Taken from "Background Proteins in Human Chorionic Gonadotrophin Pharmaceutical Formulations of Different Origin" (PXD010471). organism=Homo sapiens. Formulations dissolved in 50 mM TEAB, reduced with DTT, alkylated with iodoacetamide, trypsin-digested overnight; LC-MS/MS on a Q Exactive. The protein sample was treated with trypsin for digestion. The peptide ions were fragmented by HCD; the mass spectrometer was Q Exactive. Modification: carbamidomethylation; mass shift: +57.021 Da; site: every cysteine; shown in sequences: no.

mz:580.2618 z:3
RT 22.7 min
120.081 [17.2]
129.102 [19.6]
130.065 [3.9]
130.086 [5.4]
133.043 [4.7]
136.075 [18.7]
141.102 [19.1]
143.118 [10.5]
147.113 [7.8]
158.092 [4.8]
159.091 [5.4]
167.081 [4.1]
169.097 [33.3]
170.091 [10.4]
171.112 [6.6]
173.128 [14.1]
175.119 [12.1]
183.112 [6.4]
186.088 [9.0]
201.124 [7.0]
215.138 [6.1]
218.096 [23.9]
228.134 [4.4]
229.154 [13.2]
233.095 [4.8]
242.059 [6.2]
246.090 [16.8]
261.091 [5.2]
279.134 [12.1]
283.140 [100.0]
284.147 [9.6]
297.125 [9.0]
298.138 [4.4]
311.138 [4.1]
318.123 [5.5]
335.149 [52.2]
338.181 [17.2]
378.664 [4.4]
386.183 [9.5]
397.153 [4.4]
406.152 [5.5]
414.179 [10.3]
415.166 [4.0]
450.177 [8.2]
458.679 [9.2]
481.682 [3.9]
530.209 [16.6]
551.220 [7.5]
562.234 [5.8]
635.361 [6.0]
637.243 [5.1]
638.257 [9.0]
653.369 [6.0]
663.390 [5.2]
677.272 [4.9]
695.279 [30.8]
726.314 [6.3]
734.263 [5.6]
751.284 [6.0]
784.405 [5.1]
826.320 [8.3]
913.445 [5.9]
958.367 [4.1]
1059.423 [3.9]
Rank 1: KYFLTMEMGSTDCR
Chance of being right: 99%
Error: +6.4 ppm
Cleavages seen: 9 of 13
Protein's organism: Homo sapiens
Observed mass: 1737.764 Da
Cleavage: one end was not made by the enzyme
Labelled peaks: imm F = 120.081, imm C(cam) = 133.043, imm Y = 136.075, y1-NH3 = 158.092, y1 = 175.119, y2-NH3 = 318.123, y2 = 335.149, y3 = 450.177, y4 = 551.220, b5-H2O = 635.361, y5 = 638.257, b5 = 653.369, y6-H2O = 677.272, y6 = 695.279, b6 = 784.405, y7 = 826.320, b7 = 913.445